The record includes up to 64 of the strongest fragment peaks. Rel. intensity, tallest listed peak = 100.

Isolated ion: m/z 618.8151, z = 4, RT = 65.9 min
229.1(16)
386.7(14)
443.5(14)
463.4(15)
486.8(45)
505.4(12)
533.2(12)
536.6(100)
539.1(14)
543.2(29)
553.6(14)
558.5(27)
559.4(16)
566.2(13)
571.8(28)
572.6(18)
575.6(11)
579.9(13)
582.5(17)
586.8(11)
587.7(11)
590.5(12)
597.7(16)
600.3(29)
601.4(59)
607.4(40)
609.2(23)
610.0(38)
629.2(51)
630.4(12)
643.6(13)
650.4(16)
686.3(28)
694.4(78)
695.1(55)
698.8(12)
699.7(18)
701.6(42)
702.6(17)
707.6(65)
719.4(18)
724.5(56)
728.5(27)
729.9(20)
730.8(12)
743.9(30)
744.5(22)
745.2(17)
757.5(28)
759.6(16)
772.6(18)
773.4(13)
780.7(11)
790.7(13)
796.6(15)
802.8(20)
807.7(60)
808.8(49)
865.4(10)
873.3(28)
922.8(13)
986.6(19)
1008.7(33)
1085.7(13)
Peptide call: MADPTIVEEVMNAVSIPVMAKAR
Conf.: confident
PTMs: none
Elemental formula: C106H182N28O33S3
Calculated mass: 2471.2586 Da
Error: -11.0 ppm
Intensity explained: 32%
Bond coverage: 9 of 22
Source protein: Pyridoxal 5'-phosphate synthase subunit PdxS (pdxS, P37527)
Protein positions: 61-83
Organism: Bacillus subtilis
Observed mass: 2471.231 Da
Order not fixed by the main ion series: M1-I6, M11-N12, P17-R23
Ions assigned:
229.1(16) y2-NH3
386.7(14) unknown
443.5(14) y8(2+)
463.4(15) unknown
486.8(45) y9(2+)
505.4(12) unknown
533.2(12) unknown
536.6(100) y10(2+)
539.1(14) unknown
543.2(29) unknown
553.6(14) unknown
558.5(27) unknown
559.4(16) unknown
566.2(13) unknown
571.8(28) y11(2+)
572.6(18) unknown
575.6(11) unknown
579.9(13) unknown
582.5(17) y16(3+)
586.8(11) unknown
587.7(11) unknown
590.5(12) unknown
597.7(16) unknown
600.3(29) unknown
601.4(59) unknown
607.4(40) unknown
609.2(23) unknown
610.0(38) unknown
629.2(51) b6 or y12(2+)
630.4(12) unknown
643.6(13) unknown
650.4(16) unknown
686.3(28) unknown
694.4(78) y13(2+)
695.1(55) unknown
698.8(12) unknown
699.7(18) unknown
701.6(42) b13(2+)
702.6(17) unknown
707.6(65) unknown
719.4(18) unknown
724.5(56) unknown
728.5(27) b7
729.9(20) unknown
730.8(12) unknown
743.9(30) y14(2+)
744.5(22) unknown
745.2(17) unknown
757.5(28) unknown
759.6(16) unknown
772.6(18) y7
773.4(13) unknown
780.7(11) unknown
790.7(13) unknown
796.6(15) unknown
802.8(20) unknown
807.7(60) unknown
808.8(49) unknown
865.4(10) unknown
873.3(28) y16(2+)
922.8(13) y17(2+)
986.6(19) b9
1008.7(33) unknown
1085.7(13) unknown

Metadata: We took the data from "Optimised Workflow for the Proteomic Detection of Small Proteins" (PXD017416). The specimen is from Bacillus subtilis subsp. subtilis str. 168. Recorded for this sample: strain: 168 trp+; material: cells (intracellular proteins); extract: Arg-C digest; method: LTQ Orbitrap Elite, CID. For these spectra the fragmentation method was CID. Fragment tolerance: 0.5 m/z.